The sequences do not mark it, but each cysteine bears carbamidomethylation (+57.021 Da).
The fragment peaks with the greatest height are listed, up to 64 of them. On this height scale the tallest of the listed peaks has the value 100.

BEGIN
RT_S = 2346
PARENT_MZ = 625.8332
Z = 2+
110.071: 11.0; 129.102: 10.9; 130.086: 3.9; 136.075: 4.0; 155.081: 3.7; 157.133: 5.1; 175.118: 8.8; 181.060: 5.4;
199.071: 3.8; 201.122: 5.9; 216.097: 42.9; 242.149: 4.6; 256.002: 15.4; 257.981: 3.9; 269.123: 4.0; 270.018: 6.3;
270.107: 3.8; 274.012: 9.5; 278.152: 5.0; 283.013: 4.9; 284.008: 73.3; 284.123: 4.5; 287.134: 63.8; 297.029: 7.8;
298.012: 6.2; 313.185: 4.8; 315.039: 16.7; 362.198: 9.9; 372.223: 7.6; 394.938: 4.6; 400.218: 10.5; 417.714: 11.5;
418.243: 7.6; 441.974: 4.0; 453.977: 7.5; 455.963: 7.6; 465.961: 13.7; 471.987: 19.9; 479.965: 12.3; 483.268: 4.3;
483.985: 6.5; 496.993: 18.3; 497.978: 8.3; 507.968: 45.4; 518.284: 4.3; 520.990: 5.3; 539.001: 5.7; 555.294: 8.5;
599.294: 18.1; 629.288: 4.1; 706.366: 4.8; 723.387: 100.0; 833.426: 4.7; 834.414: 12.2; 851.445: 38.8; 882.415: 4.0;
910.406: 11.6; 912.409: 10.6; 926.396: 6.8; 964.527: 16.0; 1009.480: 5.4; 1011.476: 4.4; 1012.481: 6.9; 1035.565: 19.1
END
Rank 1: SQAIQPAHATAR, 0.99
Modifications: none
Chemical formula: C52H87N19O17
Monoisotopic mass: 1249.6527 Da
Error: -0.7 ppm
Cleavages seen: 7 of 11
Observed mass: 1249.652 Da
Order taken from the database: S1-Q2, P6-A7, A9-A11
Marked peaks: imm(H) at 110.071, y1 at 175.118, b2-NH3 at 199.071, b2 at 216.097, IQ internal at 242.149, b3-H2O at 269.123, b3-NH3 at 270.107, b3 at 287.134, QAI internal at 313.185, y7^2+ at 362.198, a4 at 372.223, b4 at 400.218, y8-NH3^2+ at 417.714, y4 at 418.243, y10^2+ at 518.284, y5 at 555.294, y7-NH3 at 706.366, y7 at 723.387, b8 at 833.426, y8-NH3 at 834.414, y8 at 851.445, y9 at 964.527, y10 at 1035.565

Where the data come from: Species of origin: Homo sapiens. Fragmentation technique: HCD.